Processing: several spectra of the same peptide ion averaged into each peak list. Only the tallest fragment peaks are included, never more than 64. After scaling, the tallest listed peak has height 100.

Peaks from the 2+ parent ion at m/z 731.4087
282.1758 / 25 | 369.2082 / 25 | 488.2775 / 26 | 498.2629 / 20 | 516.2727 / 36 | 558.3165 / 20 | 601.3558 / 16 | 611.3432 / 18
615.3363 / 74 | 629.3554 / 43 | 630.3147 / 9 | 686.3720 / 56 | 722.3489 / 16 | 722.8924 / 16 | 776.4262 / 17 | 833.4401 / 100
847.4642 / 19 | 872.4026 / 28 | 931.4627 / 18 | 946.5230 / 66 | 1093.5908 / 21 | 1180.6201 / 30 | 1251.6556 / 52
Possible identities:
* PIASFIFAGPTGVGK (0.99)
PTMs: none | Explained intensity: 91% | Bonds covered: 8 of 14
Annotation: 558.32 y6; 615.34 y7 +G; 686.37 y8 +A; 833.44 y9 +F; 946.52 y10 +I; 1093.59 y11 +F; 1180.62 y12 +S; 1251.66 y13 +A; 282.18 b3 +PIA; 369.21 b4 +S; 516.27 b5 +F; 629.36 b6 +I; 776.43 b7 +F; 847.46 b8 +A; 498.26 b5-H2O; 611.34 b6-H2O; 488.28 a5; 601.36 a6; 722.89 prec-NH3 2+

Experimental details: Taxon: Zea mays. Fragmentation type: CID.